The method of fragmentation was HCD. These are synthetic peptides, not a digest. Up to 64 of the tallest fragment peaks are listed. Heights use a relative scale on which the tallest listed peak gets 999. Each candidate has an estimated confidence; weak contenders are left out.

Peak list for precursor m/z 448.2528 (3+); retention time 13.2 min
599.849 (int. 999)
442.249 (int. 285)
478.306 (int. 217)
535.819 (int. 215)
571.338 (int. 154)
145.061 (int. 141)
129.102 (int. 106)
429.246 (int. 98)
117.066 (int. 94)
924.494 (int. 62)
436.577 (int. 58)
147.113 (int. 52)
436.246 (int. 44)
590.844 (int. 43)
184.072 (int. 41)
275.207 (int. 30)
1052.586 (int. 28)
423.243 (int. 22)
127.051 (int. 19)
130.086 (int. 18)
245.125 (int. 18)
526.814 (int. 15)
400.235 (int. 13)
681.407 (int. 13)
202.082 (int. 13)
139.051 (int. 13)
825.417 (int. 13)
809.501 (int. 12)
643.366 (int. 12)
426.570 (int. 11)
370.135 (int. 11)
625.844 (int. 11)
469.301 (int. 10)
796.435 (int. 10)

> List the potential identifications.
1. GSGADGPRASLVKK	99%

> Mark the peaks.
a2 (117.066); b2-H2O (127.051); y1-H2O (129.102); y1-NH3 (130.086); b2 (145.061); y1 (147.113); b3-H2O (184.072); b3 (202.082); y2 (275.207); b5-H2O (370.135); y12^3 (400.235); y13^3 (429.246); prec-H2O^3 (442.249); y9-H2O^2 (469.301); y9^2 (478.306); y10-H2O^2 (526.814); y10^2 (535.819); y11^2 (571.338); y12-H2O^2 (590.844); y12^2 (599.849); y13^2 (643.366)